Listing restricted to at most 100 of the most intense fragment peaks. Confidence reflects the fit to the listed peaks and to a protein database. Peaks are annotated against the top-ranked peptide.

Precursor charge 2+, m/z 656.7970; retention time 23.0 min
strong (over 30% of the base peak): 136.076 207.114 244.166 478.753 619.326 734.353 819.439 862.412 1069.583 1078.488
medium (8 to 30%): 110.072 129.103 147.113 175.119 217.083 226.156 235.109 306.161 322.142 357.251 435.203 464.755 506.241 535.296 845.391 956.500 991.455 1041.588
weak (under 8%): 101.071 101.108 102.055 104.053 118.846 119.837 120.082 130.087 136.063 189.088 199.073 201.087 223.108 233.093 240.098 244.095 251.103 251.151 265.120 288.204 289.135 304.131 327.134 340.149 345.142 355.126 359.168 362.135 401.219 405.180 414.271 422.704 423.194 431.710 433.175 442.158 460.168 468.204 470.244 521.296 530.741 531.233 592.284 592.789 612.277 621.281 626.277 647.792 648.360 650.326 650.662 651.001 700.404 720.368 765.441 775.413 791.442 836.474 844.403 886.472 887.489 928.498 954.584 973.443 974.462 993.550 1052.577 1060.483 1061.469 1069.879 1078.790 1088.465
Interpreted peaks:
mz,ion
175.119,y1
306.161,y2
435.203,y3
506.241,y4
619.326,y5
734.353,y6
862.412,y7
431.710,y7^2+
991.455,y8
1078.488,y9
621.281,y10^2+
235.109,b2
322.142,b3
289.135,y2-NH3
359.168,y6-NH3^2+
844.403,y7-H2O
845.391,y7-NH3
422.704,y7-H2O^2+
423.194,y7-NH3^2+
973.443,y8-H2O
1060.483,y9-H2O
1061.469,y9-NH3
530.741,y9-H2O^2+
531.233,y9-NH3^2+
612.277,y10-H2O^2+
304.131,b3-H2O
433.175,b4-H2O
207.114,a2
647.792,p-H2O^2+
189.088,int SE-CO
199.073,int SE-H2O
201.087,int AE
217.083,int SE
223.108,int YS-CO
233.093,int YS-H2O
244.095,int QD
251.103,int YS
327.134,int SEQ-H2O
345.142,int SEQ
460.168,int SEQD
101.071,imm. Q
102.055,imm. E
104.053,imm. M
136.076,imm. Y
Ranking:
1. AYSEQDLAEMR - 0.99
PTMs: none
Elemental formula: C54H85N15O21S
Bonds covered: 10 of 10
Protein match: Predicted nucleotidyltransferase (SAMN02745219_02082, A0A1M6HQJ9)
Position in protein: 2-12
Looks chimeric with: RSDFITVHLPK, charge 2, m/z 656.87; its peaks: y1 147.113, y2 244.166, y3 357.251, b6 720.368, b7 819.439, y8 954.584, b8 956.500, b9 1069.583

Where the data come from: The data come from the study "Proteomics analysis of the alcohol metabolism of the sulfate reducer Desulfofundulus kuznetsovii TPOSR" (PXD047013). In terms of species, the sample is from Desulfofundulus sp. TPOSR. Digestion was done with trypsin. These are HCD spectra acquired on Orbitrap Exploris 480.